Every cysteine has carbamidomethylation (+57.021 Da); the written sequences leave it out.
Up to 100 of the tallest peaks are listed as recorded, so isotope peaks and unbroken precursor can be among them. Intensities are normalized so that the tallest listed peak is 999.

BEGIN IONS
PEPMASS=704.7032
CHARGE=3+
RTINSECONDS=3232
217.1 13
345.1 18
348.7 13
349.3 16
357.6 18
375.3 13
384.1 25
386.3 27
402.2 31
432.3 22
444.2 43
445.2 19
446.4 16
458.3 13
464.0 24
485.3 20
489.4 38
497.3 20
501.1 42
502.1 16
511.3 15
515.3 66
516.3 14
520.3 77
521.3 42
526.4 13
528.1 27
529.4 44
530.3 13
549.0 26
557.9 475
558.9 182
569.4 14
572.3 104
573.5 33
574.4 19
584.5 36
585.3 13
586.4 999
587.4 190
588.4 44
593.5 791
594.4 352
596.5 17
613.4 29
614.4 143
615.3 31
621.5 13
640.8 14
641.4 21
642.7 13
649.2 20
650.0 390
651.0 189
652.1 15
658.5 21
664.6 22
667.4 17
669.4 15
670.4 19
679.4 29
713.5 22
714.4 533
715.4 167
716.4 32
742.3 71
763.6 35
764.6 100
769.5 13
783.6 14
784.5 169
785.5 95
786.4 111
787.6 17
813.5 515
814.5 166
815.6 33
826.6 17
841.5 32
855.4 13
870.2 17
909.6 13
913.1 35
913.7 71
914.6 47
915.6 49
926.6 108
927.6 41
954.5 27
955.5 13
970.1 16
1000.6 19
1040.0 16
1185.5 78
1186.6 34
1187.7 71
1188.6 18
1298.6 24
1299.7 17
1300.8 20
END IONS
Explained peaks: 464.0 (b10²⁺), 586.4 (b6), 587.4 (b6 isotope), 714.4 (y6 or b8), 785.5 (y7), 913.1 (b19²⁺), 926.6 (b10), 927.6 (b10 isotope)
Candidate peptides: {"WGAGTLAGPDGSRTASPLELR": "25%", "anything else": "75%"}
Observed mass: 2111.088 Da

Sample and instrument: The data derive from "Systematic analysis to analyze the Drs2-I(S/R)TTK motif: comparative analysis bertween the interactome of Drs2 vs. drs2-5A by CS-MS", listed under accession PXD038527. Sampled organism(s): Saccharomyces cerevisiae. Digestion of the proteins employed trypsin. Measured on LTQ Orbitrap Velos (CID). Fragment tolerance: 0.5 m/z.